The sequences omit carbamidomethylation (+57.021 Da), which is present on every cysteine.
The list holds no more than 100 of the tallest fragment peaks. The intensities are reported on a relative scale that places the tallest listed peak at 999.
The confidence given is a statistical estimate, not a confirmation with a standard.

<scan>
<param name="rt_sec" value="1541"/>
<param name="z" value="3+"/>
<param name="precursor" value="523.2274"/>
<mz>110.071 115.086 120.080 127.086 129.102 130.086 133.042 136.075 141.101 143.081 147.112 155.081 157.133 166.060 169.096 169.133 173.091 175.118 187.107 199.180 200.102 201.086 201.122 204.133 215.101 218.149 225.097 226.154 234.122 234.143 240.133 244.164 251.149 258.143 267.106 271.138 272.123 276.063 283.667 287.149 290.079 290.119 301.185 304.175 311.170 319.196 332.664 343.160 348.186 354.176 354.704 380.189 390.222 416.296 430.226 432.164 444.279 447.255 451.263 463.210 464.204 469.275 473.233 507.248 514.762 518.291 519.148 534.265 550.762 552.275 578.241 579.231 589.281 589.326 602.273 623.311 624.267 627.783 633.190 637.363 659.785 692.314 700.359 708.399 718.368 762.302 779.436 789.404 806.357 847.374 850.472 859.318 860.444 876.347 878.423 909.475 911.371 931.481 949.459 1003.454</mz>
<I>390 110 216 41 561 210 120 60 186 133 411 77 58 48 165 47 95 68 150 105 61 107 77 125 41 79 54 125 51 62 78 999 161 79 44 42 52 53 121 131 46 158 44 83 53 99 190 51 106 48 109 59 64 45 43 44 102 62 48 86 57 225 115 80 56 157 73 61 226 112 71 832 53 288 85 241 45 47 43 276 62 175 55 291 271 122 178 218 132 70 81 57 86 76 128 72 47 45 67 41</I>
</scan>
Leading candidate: FRCDINCENDPK (99%)
Modifications: only the fixed ones
Formula: C63H98N20O23S2
Calculated mass: 1566.6555 Da
Mass error: +3.1 ppm
Bonds covered: 9 of 11
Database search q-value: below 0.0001
Protein match: Alpha-galactosidase (NAGA, A0A671WXG3)
Observed mass: 1566.660 Da
Order not fixed by the main ion series: F1-R2, N9-D10
Fragment matches:
mz,ion
120.080,immonium F
129.102,y1-H2O
130.086,y1-NH3
133.042,immonium C(cam)
147.112,y1
226.154,y2-H2O
244.164,y2
287.149,b2-NH3
290.119,b4²⁺
304.175,b2
343.160,int DIN
432.164,int RCD
464.204,b3
473.233,y4
519.148,int CEND
579.231,b4
602.273,y5
692.314,b5
762.302,y6
806.357,b6
859.318,y7-NH3
876.347,y7

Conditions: The biological source of the sample is Sparus aurata. Recorded for this sample: material: skin mucus; treatment: hypoxia. For digestion, trypsin was used. Acquisition was done on Q Exactive.